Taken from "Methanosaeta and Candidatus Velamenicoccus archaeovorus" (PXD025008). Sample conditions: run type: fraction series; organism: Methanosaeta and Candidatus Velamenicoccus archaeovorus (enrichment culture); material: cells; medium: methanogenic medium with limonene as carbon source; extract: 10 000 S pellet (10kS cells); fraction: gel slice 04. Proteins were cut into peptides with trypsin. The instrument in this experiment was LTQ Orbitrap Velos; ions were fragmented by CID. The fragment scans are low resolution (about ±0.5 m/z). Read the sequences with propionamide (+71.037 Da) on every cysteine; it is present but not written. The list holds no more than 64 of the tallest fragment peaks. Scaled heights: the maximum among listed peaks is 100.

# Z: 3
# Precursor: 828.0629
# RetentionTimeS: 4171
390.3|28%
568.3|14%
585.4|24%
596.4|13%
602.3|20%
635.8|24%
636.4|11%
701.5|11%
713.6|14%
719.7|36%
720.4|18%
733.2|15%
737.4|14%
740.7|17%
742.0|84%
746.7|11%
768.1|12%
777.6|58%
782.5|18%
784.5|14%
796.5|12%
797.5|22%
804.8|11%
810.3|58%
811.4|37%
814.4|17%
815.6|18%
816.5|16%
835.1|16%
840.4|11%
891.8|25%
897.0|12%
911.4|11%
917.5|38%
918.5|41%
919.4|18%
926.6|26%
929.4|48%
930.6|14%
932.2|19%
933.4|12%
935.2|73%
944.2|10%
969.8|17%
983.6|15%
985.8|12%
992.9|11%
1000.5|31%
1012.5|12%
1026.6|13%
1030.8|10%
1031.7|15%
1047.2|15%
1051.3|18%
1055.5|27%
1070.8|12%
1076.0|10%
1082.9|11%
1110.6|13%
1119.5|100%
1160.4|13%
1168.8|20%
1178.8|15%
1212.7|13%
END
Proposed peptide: WLNTVSLDAPDPEDFTNGTYVK - 90%
Mods: none
Calculated mass: 2481.1700 Da
Precursor mass error: -1.3 ppm
Intensity explained: 40%
Cleavages seen: 9 of 21
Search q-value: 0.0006
Residues whose order the peaks leave open: W1-V5, D8-A9, P10-D11, P12-E13, D14-F15, T16-Y20
Fragment matches: 635.8 (y11²⁺) | 701.5 (b6) | 719.7 (b13²⁺) | 742.0 (y13²⁺) | 777.6 (y14²⁺ or b14²⁺) | 782.5 (y7) | 796.5 (b7-H2O) | 814.4 (b7) | 835.1 (y15²⁺) | 911.4 (b8-H2O or y8-H2O) | 929.4 (y8 or b8) | 935.2 (y17²⁺) | 1000.5 (b9) | 1119.5 (b20²⁺) | 1168.8 (b21²⁺) | 1212.7 (b11)